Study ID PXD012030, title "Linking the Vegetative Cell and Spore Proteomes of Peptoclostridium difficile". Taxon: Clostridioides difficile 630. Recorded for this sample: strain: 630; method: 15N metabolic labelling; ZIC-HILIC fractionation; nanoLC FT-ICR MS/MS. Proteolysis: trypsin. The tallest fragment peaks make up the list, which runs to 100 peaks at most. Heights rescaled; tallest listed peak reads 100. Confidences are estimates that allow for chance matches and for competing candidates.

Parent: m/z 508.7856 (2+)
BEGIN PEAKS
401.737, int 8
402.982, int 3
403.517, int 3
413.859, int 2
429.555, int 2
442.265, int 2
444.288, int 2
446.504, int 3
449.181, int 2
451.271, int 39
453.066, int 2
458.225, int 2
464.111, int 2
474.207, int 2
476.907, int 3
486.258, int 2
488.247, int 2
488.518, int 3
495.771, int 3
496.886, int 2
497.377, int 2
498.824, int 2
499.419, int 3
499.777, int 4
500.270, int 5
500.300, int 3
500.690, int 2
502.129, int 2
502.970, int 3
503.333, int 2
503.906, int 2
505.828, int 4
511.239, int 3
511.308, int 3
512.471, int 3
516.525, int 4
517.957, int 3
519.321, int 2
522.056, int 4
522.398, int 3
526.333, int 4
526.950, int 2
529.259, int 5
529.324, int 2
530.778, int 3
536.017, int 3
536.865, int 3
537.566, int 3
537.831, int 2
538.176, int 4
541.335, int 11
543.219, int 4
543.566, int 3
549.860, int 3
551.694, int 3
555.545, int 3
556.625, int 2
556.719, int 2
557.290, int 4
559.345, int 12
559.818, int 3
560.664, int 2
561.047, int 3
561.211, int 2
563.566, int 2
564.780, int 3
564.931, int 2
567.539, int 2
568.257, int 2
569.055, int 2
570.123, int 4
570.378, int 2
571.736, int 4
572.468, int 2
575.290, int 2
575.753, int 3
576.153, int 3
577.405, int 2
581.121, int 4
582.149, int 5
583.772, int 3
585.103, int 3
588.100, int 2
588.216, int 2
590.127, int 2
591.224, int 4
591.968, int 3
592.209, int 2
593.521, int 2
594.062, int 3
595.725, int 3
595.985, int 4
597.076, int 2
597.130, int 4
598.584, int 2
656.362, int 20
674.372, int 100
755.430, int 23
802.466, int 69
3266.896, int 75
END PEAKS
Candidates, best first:
- DVKDVVVDK - confident
Modifications: none
Elemental formula: C44H77N11O16
Calculated mass: 1015.5550 Da
Mass error: +1.6 ppm
Intensity explained: 49%
Peak assignments: y5 559.345 | y6 674.372 | y7 802.466 | y7^2 401.737 | y8^2 451.271 | b4 458.225 | b5 557.290 | b6 656.362 | b7 755.430 | y4-H2O 442.265 | y5-H2O 541.335 | p-H2O^2 499.777 | p-NH3^2 500.270